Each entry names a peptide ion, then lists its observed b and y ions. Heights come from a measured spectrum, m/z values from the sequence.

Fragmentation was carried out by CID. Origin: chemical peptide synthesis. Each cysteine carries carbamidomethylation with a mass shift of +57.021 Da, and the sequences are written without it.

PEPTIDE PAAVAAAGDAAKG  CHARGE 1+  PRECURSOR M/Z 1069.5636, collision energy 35
• {339.203, 96} (b4)
• {346.208, 35} (y4)
• {410.240, 167} (b5)
• {461.235, 23} (y5)
• {481.277, 304} (b6)
• {518.257, 142} (y6)
• {552.314, 343} (b7)
• {589.294, 215} (y7)
• {609.336, 213} (b8)
• {660.331, 281} (y8)
• {724.362, 946} (b9)
• {731.368, 298} (y9)
• {795.400, 641} (b10)
• {830.437, 183} (y10)
• {866.437, 1000} (b11)
• {901.474, 185} (y11)
• {972.511, 38} (y12)
• {994.532, 773} (b12)

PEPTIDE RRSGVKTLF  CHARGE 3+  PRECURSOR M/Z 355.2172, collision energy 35
• {157.108, 8} (b2^2)
• {166.086, 308} (y1)
• {229.135, 3} (b4^2)
• {278.669, 8} (b5^2)
• {279.170, 42} (y2)
• {304.194, 1} (y5^2)
• {313.210, 4} (b2)
• {332.705, 13} (y6^2)
• {342.717, 228} (b6^2)
• {376.221, 15} (y7^2)
• {380.218, 1} (y3)
• {393.241, 44} (b7^2)
• {400.242, 3} (b3)
• {449.783, 1000} (b8^2)
• {457.263, 1} (b4)
• {508.313, 5} (y4)
• {556.331, 6} (b5)
• {607.381, 1} (y5)
• {664.403, 2} (y6)
• {684.426, 2} (b6)
• {751.435, 2} (y7)
• {785.474, 1} (b7)
• {898.558, 1} (b8)

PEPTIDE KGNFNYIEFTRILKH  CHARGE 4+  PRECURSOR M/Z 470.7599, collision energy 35
• {156.077, 26} (y1)
• {186.124, 1} (b2)
• {199.132, 1} (y3^2)
• {224.121, 1} (b4^2)
• {256.501, 1} (y6^3)
• {281.143, 21} (b5^2)
• {284.172, 2} (y2)
• {300.167, 9} (b3)
• {333.724, 3} (y5^2)
• {348.538, 93} (y8^3)
• {362.674, 79} (b6^2)
• {384.248, 9} (y6^2)
• {386.233, 85} (y9^3)
• {397.256, 102} (y3)
• {419.216, 30} (b7^2)
• {440.587, 57} (y10^3)
• {447.235, 18} (b4)
• {457.567, 83} (b11^3)
• {457.782, 83} (y7^2)
• {483.738, 5} (b8^2)
• {495.261, 2} (b12^3)
• {510.340, 4} (y4)
• {522.303, 1000} (y8^2)
• {527.624, 7} (y12^3)
• {557.272, 2} (b9^2)
• {561.278, 113} (b5)
• {565.639, 3} (y13^3)
• {575.654, 4} (b14^3)
• {578.846, 258} (y9^2)
• {584.646, 24} (y14^3)
• {607.796, 1} (b10^2)
• {660.377, 151} (y10^2)
• {666.441, 1} (y5)
• {685.846, 4} (b11^2)
• {717.399, 5} (y11^2)
• {724.341, 199} (b6)
• {742.388, 2} (b12^2)
• {767.489, 1} (y6)
• {790.933, 4} (y12^2)
• {798.930, 9} (b13^2)
• {837.425, 11} (b7)
• {966.468, 2} (b8)
• {1113.536, 1} (b9)

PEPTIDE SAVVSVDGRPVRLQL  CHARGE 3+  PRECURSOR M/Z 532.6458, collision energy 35
• {159.076, 39} (b2)
• {258.145, 208} (b3)
• {260.160, 3} (y2)
• {265.176, 1} (y4^2)
• {314.711, 1} (y5^2)
• {357.213, 127} (b4)
• {363.237, 22} (y6^2)
• {373.245, 5} (y3)
• {436.235, 146} (b9^2)
• {441.288, 7} (y7^2)
• {444.245, 45} (b5)
• {469.798, 132} (y8^2)
• {484.762, 1} (b10^2)
• {527.312, 27} (y9^2)
• {543.314, 10} (b6)
• {576.846, 152} (y10^2)
• {620.362, 791} (y11^2)
• {628.414, 3} (y5)
• {658.341, 23} (b7)
• {668.888, 5} (b13^2)
• {669.896, 1000} (y12^2)
• {715.362, 2} (b8)
• {719.430, 686} (y13^2)
• {725.467, 124} (y6)
• {732.918, 29} (b14^2)
• {754.949, 15} (y14^2)
• {871.463, 9} (b9)
• {881.568, 1} (y7)
• {938.589, 1} (y8)
• {968.516, 1} (b10)

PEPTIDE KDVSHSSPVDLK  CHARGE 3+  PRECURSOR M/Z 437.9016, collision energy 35
• {147.113, 93} (y1)
• {172.102, 6} (b3^2)
• {188.116, 30} (y3^2)
• {244.129, 135} (b2)
• {260.197, 609} (y2)
• {284.148, 167} (b5^2)
• {286.176, 96} (y5^2)
• {327.664, 271} (b6^2)
• {329.692, 40} (y6^2)
• {343.198, 58} (b3)
• {371.180, 164} (b7^2)
• {373.208, 87} (y7^2)
• {375.224, 58} (y3)
• {419.706, 233} (b8^2)
• {430.230, 457} (b4)
• {441.738, 16} (y8^2)
• {469.241, 36} (b9^2)
• {474.292, 40} (y4)
• {485.254, 38} (y9^2)
• {526.754, 1000} (b10^2)
• {534.788, 93} (y10^2)
• {567.289, 72} (b5)
• {571.345, 336} (y5)
• {583.296, 414} (b11^2)
• {592.301, 690} (y11^2)
• {654.321, 73} (b6)
• {658.377, 152} (y6)
• {741.353, 43} (b7)
• {745.409, 159} (y7)
• {838.405, 2} (b8)
• {882.468, 2} (y8)
• {937.474, 3} (b9)
• {969.500, 4} (y9)
• {1052.501, 5} (b10)

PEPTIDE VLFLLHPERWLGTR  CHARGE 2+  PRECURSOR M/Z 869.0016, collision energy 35
• {276.167, 37} (y2)
• {333.188, 73} (y3)
• {360.228, 387} (b3)
• {446.272, 146} (y4)
• {459.251, 75} (y7^2)
• {473.312, 367} (b4)
• {475.279, 31} (b8^2)
• {507.778, 75} (y8^2)
• {553.329, 78} (b9^2)
• {576.307, 296} (y9^2)
• {586.396, 259} (b5)
• {632.352, 747} (y5)
• {632.849, 747} (y10^2)
• {646.369, 91} (b10^2)
• {689.391, 234} (y11^2)
• {702.911, 84} (b11^2)
• {723.455, 1000} (b6)
• {762.925, 273} (y12^2)
• {788.453, 826} (y6)
• {819.467, 205} (y13^2)
• {820.508, 167} (b7)
• {917.495, 44} (y7)
• {949.551, 516} (b8)
• {1014.548, 477} (y8)
• {1105.652, 262} (b9)
• {1151.607, 197} (y9)
• {1264.691, 93} (y10)
• {1291.731, 99} (b10)
• {1377.775, 31} (y11)
• {1404.815, 118} (b11)
• {1461.837, 56} (b12)
• {1524.843, 5} (y12)
• {1562.884, 226} (b13)
• {1637.927, 2} (y13)

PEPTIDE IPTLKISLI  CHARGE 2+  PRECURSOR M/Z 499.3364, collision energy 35
• {132.102, 1} (y1)
• {211.144, 75} (b2)
• {245.186, 17} (y2)
• {277.189, 1} (b5^2)
• {287.202, 1} (y5^2)
• {312.192, 20} (b3)
• {332.218, 5} (y3)
• {333.731, 3} (b6^2)
• {343.744, 6} (y6^2)
• {377.247, 28} (b7^2)
• {394.268, 31} (y7^2)
• {425.276, 45} (b4)
• {442.794, 1000} (y8^2)
• {445.302, 10} (y4)
• {553.371, 23} (b5)
• {573.397, 74} (y5)
• {666.455, 25} (b6)
• {686.481, 73} (y6)
• {753.487, 54} (b7)
• {787.529, 218} (y7)
• {866.571, 71} (b8)
• {884.582, 98} (y8)

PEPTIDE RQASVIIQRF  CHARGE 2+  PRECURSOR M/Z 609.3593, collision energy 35
• {271.656, 4} (b5^2)
• {285.167, 43} (b2)
• {322.187, 50} (y2)
• {328.198, 28} (b6^2)
• {356.204, 28} (b3)
• {384.740, 27} (b7^2)
• {388.245, 14} (y6^2)
• {431.761, 19} (y7^2)
• {443.236, 64} (b4)
• {448.769, 34} (b8^2)
• {450.246, 69} (y3)
• {467.279, 8} (y8^2)
• {526.820, 1000} (b9^2)
• {531.309, 13} (y9^2)
• {542.305, 164} (b5)
• {563.330, 100} (y4)
• {655.389, 466} (b6)
• {676.414, 89} (y5)
• {768.473, 517} (b7)
• {775.482, 69} (y6)
• {862.515, 85} (y7)
• {896.531, 295} (b8)
• {933.552, 213} (y8)
• {1052.632, 24} (b9)
• {1061.610, 353} (y9)